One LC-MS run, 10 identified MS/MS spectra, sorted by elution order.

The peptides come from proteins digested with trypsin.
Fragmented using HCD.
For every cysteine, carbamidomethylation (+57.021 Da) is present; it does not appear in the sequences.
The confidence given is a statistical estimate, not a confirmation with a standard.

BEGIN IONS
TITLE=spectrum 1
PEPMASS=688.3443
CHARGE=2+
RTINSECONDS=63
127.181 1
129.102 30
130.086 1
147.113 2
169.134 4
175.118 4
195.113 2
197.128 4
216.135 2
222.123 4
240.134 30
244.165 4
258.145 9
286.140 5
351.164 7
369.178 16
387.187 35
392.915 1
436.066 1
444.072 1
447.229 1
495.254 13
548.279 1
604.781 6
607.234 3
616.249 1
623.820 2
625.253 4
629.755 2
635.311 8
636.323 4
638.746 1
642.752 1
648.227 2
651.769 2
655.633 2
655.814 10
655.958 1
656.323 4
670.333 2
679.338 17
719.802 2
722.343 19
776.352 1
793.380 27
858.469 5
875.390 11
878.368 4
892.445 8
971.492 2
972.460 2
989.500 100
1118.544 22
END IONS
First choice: EKEPVASSTNTGR [very high]
Intensity explained: 71%
Labelled peaks: 169.134 (int(PV-CO)) | 175.118 (y1) | 197.128 (int(PV)) | 240.134 (b2-H2O) | 258.145 (b2) | 369.178 (b3-H2O) | 387.187 (b3) | 447.229 (y4) | 495.254 (y10++) | 548.279 (y5) | 623.820 (y12++) | 635.311 (y6) | 679.338 (precursor-H2O++) | 722.343 (y7) | 776.352 (y8-NH3) | 793.380 (y8) | 892.445 (y9) | 971.492 (y10-H2O) | 989.500 (y10) | 1118.544 (y11)

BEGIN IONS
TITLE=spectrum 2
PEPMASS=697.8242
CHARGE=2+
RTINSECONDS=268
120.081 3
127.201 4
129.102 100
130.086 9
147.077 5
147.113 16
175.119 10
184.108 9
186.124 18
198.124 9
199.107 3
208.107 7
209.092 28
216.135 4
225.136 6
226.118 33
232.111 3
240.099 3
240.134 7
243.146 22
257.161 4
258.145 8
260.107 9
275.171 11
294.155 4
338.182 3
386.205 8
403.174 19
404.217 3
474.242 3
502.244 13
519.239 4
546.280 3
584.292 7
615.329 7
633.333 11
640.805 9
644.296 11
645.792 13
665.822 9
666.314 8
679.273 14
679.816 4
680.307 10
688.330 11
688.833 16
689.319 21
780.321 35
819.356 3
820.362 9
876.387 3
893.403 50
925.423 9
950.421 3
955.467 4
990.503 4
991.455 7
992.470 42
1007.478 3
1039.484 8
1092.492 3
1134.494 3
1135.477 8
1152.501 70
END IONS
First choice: NKCVLTCDEQK [very high]
Intensity explained: 66%
Labelled peaks: 129.102 (y1-H2O) | 130.086 (y1-NH3) | 147.113 (y1) | 225.136 (b2-H2O) | 226.118 (b2-NH3) | 232.111 (int(CV-CO)) | 243.146 (b2) | 257.161 (y2-H2O) | 258.145 (y2-NH3) | 260.107 (int(CV)) | 275.171 (y2) | 386.205 (y3-H2O) | 403.174 (b3) | 404.217 (y3) | 502.244 (b4) | 519.239 (y4) | 615.329 (b5) | 640.805 (y10++) | 679.273 (y5) | 689.319 (precursor-NH3++) | 780.321 (y6) | 876.387 (y7-NH3) | 893.403 (y7) | 992.470 (y8) | 1134.494 (y9-H2O) | 1135.477 (y9-NH3) | 1152.501 (y9)

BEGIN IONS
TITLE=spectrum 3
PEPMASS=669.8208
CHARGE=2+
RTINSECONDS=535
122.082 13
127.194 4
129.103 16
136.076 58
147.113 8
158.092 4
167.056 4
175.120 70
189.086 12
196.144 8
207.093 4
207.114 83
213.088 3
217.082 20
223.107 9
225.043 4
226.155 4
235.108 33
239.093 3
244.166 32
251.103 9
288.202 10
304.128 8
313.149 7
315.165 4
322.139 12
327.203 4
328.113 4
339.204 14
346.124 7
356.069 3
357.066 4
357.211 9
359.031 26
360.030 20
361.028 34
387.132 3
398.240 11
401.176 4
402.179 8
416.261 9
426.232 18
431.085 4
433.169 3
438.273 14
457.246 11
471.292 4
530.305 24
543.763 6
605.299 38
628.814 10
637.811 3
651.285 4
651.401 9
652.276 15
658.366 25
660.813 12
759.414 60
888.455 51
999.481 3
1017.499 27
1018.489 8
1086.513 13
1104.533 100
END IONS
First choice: AYSEETQNQIR [very high]
Intensity explained: 63%
Labelled peaks: 136.076 (immonium Y) | 158.092 (y1-NH3) | 175.120 (y1) | 189.086 (int(SE-CO)) | 207.114 (a2) | 217.082 (int(SE)) | 223.107 (int(YS-CO)) | 235.108 (b2) | 251.103 (int(YS)) | 288.202 (y2) | 304.128 (b3-H2O) | 322.139 (b3) | 328.113 (int(SEE-H2O)) | 346.124 (int(SEE)) | 416.261 (y3) | 433.169 (b4-H2O) | 530.305 (y4) | 543.763 (y9-H2O++) | 658.366 (y5) | 660.813 (precursor-H2O++) | 759.414 (y6) | 888.455 (y7) | 999.481 (y8-H2O) | 1017.499 (y8) | 1086.513 (y9-H2O) | 1104.533 (y9)

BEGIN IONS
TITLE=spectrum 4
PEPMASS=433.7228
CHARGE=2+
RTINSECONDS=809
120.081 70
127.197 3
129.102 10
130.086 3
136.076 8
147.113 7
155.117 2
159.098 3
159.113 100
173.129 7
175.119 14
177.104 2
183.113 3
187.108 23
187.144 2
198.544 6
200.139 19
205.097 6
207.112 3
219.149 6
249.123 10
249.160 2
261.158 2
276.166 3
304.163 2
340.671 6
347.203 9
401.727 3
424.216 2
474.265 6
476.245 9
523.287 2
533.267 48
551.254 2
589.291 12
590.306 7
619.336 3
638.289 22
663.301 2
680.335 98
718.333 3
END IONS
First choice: SVFGEATR [very high]
Intensity explained: 71%
Labelled peaks: 120.081 (immonium F) | 159.113 (a2) | 175.119 (y1) | 177.104 (int(FG-CO)) | 187.108 (b2) | 205.097 (int(FG)) | 276.166 (y2) | 304.163 (int(VFG)) | 340.671 (y6++) | 347.203 (y3) | 476.245 (y4) | 533.267 (y5) | 680.335 (y6)

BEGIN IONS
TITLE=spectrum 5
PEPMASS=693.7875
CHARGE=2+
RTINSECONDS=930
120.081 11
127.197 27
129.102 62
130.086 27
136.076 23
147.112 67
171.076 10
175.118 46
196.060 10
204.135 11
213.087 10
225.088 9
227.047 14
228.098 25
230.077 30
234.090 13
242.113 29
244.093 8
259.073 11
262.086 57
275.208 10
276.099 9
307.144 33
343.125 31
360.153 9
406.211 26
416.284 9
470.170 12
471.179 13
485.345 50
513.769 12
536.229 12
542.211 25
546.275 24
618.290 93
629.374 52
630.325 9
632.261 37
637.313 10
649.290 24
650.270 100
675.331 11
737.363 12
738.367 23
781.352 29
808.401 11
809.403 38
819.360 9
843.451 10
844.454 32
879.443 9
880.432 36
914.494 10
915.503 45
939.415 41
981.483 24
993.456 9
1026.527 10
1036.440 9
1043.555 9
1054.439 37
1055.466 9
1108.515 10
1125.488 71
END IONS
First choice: TCADGTYPDVCK [very high]
Intensity explained: 37%
Labelled peaks: 129.102 (y1-H2O) | 130.086 (y1-NH3) | 136.076 (immonium Y) | 147.112 (y1) | 234.090 (a2) | 244.093 (int(ADG)) | 262.086 (b2) | 307.144 (y2) | 406.211 (y3) | 618.290 (y5) | 781.352 (y6) | 939.415 (y8) | 1036.440 (y9-H2O) | 1054.439 (y9) | 1125.488 (y10)

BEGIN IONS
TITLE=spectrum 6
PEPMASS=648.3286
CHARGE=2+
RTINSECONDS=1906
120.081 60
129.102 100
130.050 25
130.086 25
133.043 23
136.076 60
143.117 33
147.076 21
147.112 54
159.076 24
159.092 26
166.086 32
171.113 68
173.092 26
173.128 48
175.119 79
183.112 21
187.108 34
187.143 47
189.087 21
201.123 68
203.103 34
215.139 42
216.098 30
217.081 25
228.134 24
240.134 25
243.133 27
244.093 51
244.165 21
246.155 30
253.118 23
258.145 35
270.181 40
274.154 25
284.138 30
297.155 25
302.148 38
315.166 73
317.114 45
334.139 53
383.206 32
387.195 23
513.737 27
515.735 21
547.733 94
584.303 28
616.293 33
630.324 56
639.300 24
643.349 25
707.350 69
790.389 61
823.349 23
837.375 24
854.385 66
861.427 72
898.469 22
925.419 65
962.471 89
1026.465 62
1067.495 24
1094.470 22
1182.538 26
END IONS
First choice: IGVTAM(+15.99)SM(+15.99)VQAR [very high]
Intensity explained: 33%
Labelled peaks: 143.117 (a2) | 171.113 (b2) | 175.119 (y1) | 240.134 (int(GVT-H2O)) | 246.155 (y2) | 258.145 (int(GVT)) | 270.181 (b3) | 513.737 (y9++) | 643.349 (y6-CH4SO) | 707.350 (y6) | 790.389 (y7-CH4SO) | 854.385 (y7) | 861.427 (y8-CH4SO) | 925.419 (y8) | 962.471 (y9-CH4SO) | 1026.465 (y9)

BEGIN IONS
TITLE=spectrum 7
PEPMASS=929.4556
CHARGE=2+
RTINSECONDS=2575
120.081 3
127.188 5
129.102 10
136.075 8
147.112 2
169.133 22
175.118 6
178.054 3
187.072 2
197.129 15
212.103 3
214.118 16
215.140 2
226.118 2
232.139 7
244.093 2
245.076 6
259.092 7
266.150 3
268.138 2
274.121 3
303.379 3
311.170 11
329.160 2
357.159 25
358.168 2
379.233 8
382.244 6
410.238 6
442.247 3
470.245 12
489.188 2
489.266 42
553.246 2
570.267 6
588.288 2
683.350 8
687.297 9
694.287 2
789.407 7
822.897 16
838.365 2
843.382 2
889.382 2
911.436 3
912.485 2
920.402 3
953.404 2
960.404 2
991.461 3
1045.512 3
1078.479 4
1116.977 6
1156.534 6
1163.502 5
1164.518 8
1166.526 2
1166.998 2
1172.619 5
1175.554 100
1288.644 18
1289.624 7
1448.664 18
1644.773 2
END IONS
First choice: VNPVCLPSSDSNVPTGSK [very high]
Intensity explained: 70%
Labelled peaks: 129.102 (y1-H2O) | 147.112 (y1) | 169.133 (int(PV-CO)) | 197.129 (int(PV)) | 212.103 (int(NP)) | 214.118 (b2) | 274.121 (int(CL)) | 311.170 (b3) | 357.159 (int(PVC)) | 382.244 (a4) | 410.238 (b4) | 470.245 (int(PVCL)) | 489.266 (y5) | 553.246 (b5-NH3) | 570.267 (b5) | 588.288 (y12++) | 683.350 (b6) | 789.407 (y8) | 822.897 (y16++) | 991.461 (y10) | 1156.534 (b11) | 1175.554 (y12) | 1288.644 (y13) | 1448.664 (y14) | 1644.773 (y16)

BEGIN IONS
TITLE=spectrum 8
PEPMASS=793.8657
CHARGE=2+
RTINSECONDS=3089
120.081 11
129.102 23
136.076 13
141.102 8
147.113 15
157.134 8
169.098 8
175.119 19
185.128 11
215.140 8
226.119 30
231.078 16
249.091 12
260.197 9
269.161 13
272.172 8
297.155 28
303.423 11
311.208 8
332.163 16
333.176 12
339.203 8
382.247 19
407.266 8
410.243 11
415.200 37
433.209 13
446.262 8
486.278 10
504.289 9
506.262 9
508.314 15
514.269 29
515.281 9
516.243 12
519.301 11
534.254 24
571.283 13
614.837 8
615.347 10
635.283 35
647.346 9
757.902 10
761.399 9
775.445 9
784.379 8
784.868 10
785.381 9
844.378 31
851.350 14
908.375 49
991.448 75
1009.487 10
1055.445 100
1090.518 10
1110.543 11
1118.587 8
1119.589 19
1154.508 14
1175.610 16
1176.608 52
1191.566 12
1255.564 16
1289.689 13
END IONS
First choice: ALM(+15.99)TVFGSEPDM(+15.99)TR [very high]
Intensity explained: 48%
Labelled peaks: 120.081 (immonium F) | 157.134 (a2) | 175.119 (y1) | 185.128 (b2) | 332.163 (b3) | 415.200 (b4-H2O) | 433.209 (b4) | 514.269 (b5-H2O) | 571.283 (y5-CH4SO) | 615.347 (b6-CH4SO) | 635.283 (y5) | 784.868 (precursor-H2O++) | 844.378 (y8-CH4SO) | 851.350 (y7) | 908.375 (y8) | 991.448 (y9-CH4SO) | 1055.445 (y9) | 1090.518 (y10-CH4SO) | 1154.508 (y10) | 1191.566 (y11-CH4SO) | 1255.564 (y11)
Likely co-fragmented peptide: APGAIGPYNQAVIADK [z=2] - 147.113 (y1) | 169.098 (b2) | 226.119 (b3) | 297.155 (b4) | 333.176 (y3) | 446.262 (y4) | 1118.587 (y10) | 1175.610 (y11)

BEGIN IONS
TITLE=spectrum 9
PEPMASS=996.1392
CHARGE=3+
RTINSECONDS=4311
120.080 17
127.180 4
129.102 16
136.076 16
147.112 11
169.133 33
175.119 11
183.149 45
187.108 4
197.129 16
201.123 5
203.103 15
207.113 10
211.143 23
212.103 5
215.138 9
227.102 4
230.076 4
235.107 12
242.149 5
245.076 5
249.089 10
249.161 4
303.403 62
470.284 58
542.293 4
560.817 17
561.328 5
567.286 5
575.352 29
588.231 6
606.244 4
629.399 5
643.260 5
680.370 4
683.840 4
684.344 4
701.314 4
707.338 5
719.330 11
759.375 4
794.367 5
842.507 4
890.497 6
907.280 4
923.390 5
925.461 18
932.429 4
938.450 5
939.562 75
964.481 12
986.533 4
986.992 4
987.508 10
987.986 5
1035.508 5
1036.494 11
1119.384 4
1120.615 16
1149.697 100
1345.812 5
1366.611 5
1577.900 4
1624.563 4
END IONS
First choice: TM(+15.99)LEDLGM(+15.99)DEDDDEPVPLPNVNAAILK [high]
Intensity explained: 42%
Labelled peaks: 129.102 (y1-H2O) | 147.112 (y1) | 249.089 (b2) | 470.284 (y9++) | 567.286 (int(PNVNAA)) | 575.352 (y11++) | 588.231 (b5-H2O) | 606.244 (b5) | 629.399 (y6) | 701.314 (b6-H2O) | 719.330 (b6) | 842.507 (y8) | 923.390 (b8) | 939.562 (y9) | 1149.697 (y11) | 1345.812 (y13)

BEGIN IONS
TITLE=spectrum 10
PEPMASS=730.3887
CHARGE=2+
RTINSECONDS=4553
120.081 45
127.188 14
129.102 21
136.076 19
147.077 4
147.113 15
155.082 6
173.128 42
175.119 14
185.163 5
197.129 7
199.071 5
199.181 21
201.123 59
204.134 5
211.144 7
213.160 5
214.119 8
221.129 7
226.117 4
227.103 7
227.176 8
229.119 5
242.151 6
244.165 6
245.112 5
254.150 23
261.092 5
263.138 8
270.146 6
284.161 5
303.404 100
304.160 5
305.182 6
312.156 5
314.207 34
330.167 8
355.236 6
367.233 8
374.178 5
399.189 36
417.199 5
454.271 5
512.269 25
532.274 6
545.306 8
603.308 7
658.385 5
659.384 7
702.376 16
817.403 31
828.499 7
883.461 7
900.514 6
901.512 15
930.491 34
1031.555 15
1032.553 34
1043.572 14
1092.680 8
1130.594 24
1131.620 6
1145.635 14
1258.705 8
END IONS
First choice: (+42.01)-SSLSLLDVAVEER [very high]
Intensity explained: 26%
Labelled peaks: 175.119 (y1) | 199.071 (b2-H2O) | 304.160 (y2) | 312.156 (b3-H2O) | 330.167 (b3) | 399.189 (b4-H2O) | 417.199 (b4) | 512.269 (b5-H2O) | 532.274 (y4) | 603.308 (y5) | 702.376 (y6) | 817.403 (y7) | 930.491 (y8) | 1043.572 (y9) | 1130.594 (y10)
Likely co-fragmented peptide: TVLIMELINNVAK [z=2] - 147.113 (y1) | 201.123 (b2) | 314.207 (b3) | 545.306 (y5) | 658.385 (y6) | 900.514 (y8) | 1031.555 (y9)